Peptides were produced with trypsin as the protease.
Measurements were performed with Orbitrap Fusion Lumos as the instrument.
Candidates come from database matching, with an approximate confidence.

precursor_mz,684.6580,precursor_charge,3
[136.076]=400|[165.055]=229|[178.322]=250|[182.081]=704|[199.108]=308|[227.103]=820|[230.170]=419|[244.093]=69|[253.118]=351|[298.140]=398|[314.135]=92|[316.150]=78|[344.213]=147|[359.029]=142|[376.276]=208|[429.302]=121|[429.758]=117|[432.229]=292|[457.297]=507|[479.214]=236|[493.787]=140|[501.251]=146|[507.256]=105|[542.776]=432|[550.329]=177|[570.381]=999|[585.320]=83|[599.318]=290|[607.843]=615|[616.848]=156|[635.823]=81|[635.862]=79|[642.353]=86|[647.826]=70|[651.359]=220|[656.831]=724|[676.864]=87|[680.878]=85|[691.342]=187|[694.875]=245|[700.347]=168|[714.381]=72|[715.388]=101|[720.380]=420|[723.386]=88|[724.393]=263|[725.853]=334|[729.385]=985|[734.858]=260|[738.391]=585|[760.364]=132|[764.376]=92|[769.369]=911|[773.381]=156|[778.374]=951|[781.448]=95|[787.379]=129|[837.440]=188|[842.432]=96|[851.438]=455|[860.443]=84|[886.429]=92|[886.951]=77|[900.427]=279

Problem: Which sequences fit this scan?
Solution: [TMT6plex]-SDS[Phospho]K[TMT6plex]GALDSSSPEAY (very likely, 85%); alternatively [TMT6plex]-S[Phospho]DSK[TMT6plex]GALDSSSPEAY (long shot, 10%)
Too few site-determining ions to place the modification firmly.

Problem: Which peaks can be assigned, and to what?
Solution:
182.081 → y1
253.118 → y2
479.214 → y4
432.229 → b2
507.256 → b5++
542.776 → b6++
599.318 → b7++
656.831 → b8++
700.347 → b9++
787.379 → b11++
900.427 → b13++
501.251 → b3-H3PO4
429.758 → b4-H3PO4++
493.787 → b6-H3PO4++
550.329 → b7-H3PO4++
607.843 → b8-H3PO4++
647.826 → b8-H2O++
651.359 → b9-H3PO4++
691.342 → b9-H2O++
694.875 → b10-H3PO4++
734.858 → b10-H2O++
738.391 → b11-H3PO4++
778.374 → b11-H2O++
851.438 → b13-H3PO4++
886.951 → b14-H3PO4++
199.108 → int. PE-CO
227.103 → int. PE
298.140 → int. PEA
314.135 → int. SPE
316.150 → int. LDS
136.076 → imm(Y)
230.170 → cleaved tag

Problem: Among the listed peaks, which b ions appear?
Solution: b2, b5, b6, b7, b8, b9, b11 and b13.